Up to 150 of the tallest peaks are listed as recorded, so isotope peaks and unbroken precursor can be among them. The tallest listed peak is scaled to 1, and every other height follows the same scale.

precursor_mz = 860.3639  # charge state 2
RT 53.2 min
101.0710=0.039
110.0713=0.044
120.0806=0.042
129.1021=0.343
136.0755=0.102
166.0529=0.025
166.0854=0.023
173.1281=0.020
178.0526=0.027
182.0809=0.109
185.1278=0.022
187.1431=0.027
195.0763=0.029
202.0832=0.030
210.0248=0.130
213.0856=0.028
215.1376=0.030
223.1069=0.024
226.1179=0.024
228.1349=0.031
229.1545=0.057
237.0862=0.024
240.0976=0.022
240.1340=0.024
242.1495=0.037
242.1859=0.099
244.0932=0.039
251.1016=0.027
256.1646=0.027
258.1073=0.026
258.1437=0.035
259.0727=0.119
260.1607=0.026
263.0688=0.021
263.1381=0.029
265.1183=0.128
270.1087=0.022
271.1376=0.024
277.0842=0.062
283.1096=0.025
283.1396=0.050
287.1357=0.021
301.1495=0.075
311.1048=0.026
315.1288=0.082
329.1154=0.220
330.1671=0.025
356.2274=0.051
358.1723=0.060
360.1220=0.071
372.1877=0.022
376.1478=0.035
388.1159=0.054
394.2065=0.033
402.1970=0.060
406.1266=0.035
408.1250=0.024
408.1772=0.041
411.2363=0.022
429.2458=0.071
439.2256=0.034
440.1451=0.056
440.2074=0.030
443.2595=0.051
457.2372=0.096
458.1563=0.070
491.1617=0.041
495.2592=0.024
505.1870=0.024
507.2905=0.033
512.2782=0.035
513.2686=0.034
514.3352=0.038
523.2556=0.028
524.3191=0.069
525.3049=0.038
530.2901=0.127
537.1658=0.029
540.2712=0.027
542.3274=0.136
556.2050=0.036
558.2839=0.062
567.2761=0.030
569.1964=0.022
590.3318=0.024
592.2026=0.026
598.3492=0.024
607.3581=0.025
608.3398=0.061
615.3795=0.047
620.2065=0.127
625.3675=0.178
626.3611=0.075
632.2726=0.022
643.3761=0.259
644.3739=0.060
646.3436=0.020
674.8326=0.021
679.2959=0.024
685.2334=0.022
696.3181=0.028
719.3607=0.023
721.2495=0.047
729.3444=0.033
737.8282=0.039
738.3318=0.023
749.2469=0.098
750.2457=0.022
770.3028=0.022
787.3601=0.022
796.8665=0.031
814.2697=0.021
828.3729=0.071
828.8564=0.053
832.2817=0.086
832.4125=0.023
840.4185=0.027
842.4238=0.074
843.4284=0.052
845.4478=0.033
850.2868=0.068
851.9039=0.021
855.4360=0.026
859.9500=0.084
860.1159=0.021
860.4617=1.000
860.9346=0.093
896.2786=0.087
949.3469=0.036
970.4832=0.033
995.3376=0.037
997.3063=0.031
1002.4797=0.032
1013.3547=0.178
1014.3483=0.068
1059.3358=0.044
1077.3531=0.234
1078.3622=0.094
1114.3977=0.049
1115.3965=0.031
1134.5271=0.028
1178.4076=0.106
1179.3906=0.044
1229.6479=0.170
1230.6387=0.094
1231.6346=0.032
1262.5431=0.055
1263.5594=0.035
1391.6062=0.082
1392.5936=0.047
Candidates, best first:
1. IKNSVTPDM(ox)MEEM(ox)Y, 90%
2. IKNSVTPDMM(ox)EEM(ox)Y, 5%
The doubt is over which residue is modified.
Modifications: oxidation on M9 and oxidation on M13 | Intensity explained: 38% | Bond coverage: 10 of 13 | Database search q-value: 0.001 | Protein: Large ribosomal subunit protein uL18 (RPL5, P46777) | Species: Homo sapiens | Observed mass: 1718.713 Da | Order not fixed by the main ion series: I1-K2, P7-M9
Assigned peaks, taking the likeliest candidate: 136.0755 imm Y | 182.0809 y1 | 242.1859 b2 | 265.1183 y2-CH4SO | 283.1396 internal NSV-H2O | 301.1495 internal NSV | 311.1048 y2-H2O | 329.1154 y2 | 356.2274 b3 | 360.1220 internal PDM(ox) | 388.1159 internal EEM(ox)-H2O | 402.1970 internal NSVT | 406.1266 internal EEM(ox) | 408.1250 internal M(ox)ME | 429.2458 internal KNSV | 440.1451 y3-H2O | 443.2595 b4 | 458.1563 y3 | 491.1617 internal PDM(ox)M | 514.3352 a5 | 524.3191 b5-H2O | 525.3049 b5-NH3 | 537.1658 internal M(ox)MEE | 542.3274 b5 | 567.2761 b10(2+) | 569.1964 y4-H2O | 615.3795 a6 | 620.2065 internal PDM(ox)ME | 625.3675 b6-H2O | 643.3761 b6 | 644.3739 b6 iso1 | 696.3181 b12(2+) | 749.2469 internal PDM(ox)MEE | 750.2457 internal PDM(ox)MEE iso1 | 1002.4797 b9 | 1013.3547 y8-CH4SO | 1059.3358 y8-H2O | 1077.3531 y8 | 1078.3622 y8 iso1 | 1114.3977 y9-CH4SO | 1115.3965 y9-CH4SO iso1 | 1178.4076 y9 | 1391.6062 b12

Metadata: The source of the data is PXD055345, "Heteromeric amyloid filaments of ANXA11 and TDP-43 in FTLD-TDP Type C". Sample origin: Homo sapiens. Recorded for this sample: material: prefrontal cortex, sarkosyl-insoluble filament extract; clinical group: FTLD-TDP type C; extract: sarkosyl-insoluble, chymotrypsin digest; fraction: 1. Peptides were generated by digestion with chymotrypsin. Fragment spectra were generated by HCD and measured on Q Exactive Plus.